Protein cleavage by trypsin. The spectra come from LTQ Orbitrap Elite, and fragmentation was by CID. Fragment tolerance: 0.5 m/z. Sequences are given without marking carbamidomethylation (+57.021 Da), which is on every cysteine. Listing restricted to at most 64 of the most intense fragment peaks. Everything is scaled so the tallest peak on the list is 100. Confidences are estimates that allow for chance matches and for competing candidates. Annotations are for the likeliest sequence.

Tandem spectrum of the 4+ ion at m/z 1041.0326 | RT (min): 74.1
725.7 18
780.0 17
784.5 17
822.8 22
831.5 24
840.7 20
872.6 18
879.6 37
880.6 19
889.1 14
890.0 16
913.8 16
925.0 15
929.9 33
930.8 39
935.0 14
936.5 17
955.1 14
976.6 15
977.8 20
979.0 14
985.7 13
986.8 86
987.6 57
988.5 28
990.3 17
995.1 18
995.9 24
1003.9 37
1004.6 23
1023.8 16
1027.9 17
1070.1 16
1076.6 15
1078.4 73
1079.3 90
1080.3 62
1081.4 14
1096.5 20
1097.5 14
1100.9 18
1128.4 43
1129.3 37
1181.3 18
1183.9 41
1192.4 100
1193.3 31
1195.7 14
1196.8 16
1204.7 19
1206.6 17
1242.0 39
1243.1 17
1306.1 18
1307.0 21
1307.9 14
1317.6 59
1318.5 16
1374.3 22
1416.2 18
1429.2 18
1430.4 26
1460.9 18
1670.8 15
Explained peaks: y21++ 1192.4, y27+++ or y17++ 986.8, y19++ 1078.4, y20++ 1128.4, y22++ 1242.0, b19++ 1003.9, y15++ 879.6, y16++ 929.9, b16++ 840.7, b11 1204.7, y23++ 1306.1, y26++ 1429.2, y13++ 780.0, y8-NH3 936.5, b29+++ 1027.9, b17++ 890.0
Suggested sequence: IVSEFGRDANDTGSTEVQVALLTAQINHLQGHFAEHKK, 0.90
Calculated monoisotopic mass: 4160.1039 Da
Mass error: -0.6 ppm
Explained intensity: 34%
Measured neutral mass: 4160.101 Da
Residues the ladder does not order: I1-D11, G13-T15, A20-L22, A24-Q25, I26-L29, Q30-K38